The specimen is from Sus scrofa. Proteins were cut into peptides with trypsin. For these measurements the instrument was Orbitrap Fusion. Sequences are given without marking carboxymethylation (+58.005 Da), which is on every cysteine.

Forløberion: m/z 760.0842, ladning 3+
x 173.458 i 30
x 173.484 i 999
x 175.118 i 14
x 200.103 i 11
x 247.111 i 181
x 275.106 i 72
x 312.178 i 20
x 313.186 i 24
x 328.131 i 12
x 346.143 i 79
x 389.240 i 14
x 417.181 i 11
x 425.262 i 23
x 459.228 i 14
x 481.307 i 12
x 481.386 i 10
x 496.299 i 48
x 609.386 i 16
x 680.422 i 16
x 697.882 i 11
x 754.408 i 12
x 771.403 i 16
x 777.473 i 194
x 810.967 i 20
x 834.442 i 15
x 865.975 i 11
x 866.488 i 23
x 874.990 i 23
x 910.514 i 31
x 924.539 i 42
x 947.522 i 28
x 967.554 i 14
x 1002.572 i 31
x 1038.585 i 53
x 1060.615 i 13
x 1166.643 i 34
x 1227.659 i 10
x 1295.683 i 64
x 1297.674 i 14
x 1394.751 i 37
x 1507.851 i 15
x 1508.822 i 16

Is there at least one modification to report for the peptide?
Nope.

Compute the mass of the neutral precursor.
2277.231 Da, the result of (m/z minus 1.00728) times 3.

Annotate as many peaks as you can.
  175.118 y1
  312.178 y2
  425.262 y3
  496.299 y4
  609.386 y5
  680.422 y6
  777.473 y7
  389.240 y7²⁺
  924.539 y8
  1038.585 y9
  1166.643 y10
  1295.683 y11
  1394.751 y12
  697.882 y12²⁺
  1507.851 y13
  810.967 y14²⁺
  874.990 y15²⁺
  910.514 y16²⁺
  1002.572 y18²⁺
  275.106 b2
  346.143 b3
  459.228 b4
  771.403 b7
  328.131 b3-H2O
  866.488 b8-H2O
  247.111 a2
  200.103 AQ internal
  313.186 LAQ internal

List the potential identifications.
1. CIALAQLLVEQNFPAIAIHR - confident

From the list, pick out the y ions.
y1, y2, y3, y4, y5, y6, y7, y8, y9, y10, y11, y12, y13, y14, y15, y16 and y18.

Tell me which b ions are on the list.
b2, b3, b4 and b7.